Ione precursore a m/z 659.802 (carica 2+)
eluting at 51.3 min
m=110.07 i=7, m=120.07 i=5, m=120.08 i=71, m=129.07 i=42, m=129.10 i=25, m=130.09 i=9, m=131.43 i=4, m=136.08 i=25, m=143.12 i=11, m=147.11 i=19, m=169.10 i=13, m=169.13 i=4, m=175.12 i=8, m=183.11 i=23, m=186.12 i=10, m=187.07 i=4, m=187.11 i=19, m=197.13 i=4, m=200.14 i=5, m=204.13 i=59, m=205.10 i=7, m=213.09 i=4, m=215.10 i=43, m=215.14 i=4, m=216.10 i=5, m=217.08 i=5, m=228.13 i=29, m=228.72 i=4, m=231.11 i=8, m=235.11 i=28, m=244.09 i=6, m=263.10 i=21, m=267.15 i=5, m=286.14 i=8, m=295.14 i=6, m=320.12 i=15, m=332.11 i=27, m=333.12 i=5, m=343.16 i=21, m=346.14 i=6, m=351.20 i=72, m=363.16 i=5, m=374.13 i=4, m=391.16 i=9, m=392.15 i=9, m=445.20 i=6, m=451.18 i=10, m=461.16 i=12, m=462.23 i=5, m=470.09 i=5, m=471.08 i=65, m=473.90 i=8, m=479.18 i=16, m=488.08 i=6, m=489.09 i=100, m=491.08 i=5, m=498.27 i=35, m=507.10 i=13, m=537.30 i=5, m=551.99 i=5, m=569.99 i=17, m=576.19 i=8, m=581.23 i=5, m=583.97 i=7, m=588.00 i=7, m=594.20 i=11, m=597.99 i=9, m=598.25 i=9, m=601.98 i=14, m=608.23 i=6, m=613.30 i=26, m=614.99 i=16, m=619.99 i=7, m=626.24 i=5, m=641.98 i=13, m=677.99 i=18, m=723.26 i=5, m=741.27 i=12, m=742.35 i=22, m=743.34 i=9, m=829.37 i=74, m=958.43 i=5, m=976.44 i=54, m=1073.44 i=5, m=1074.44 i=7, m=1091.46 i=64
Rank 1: GAVDFSEDFFGK - 0.99
Mods: none | Bond coverage: 9 of 11 | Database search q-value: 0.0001 | Observed mass: 1317.589 Da
Ion assignments: y7 829.37 | y3 351.20 | immonium F 120.08 | y9 1091.46 | y2 204.13 | y8 976.44 | VD internal 215.10 | b2 129.07 | y4 498.27 | b3 228.13 | FS internal 235.11 | SED internal 332.11 | y5 613.30 | y1-H2O 129.10 | b4 343.16 | DF internal 263.10 | y2-NH3 187.11 | y1 147.11 | DFSE internal 479.18 | y2-H2O 186.12 | y1-NH3 130.09 | EDF internal 392.15 | AVD internal 286.14 | y9-NH3 1074.44 | FG internal 205.10 | SE internal 217.08 | a3 200.14 | y8-H2O 958.43 | y6-NH3²⁺ 363.16 | EDF-H2O internal 374.13

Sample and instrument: Digestion was done with trypsin. Setup: Q Exactive, HCD.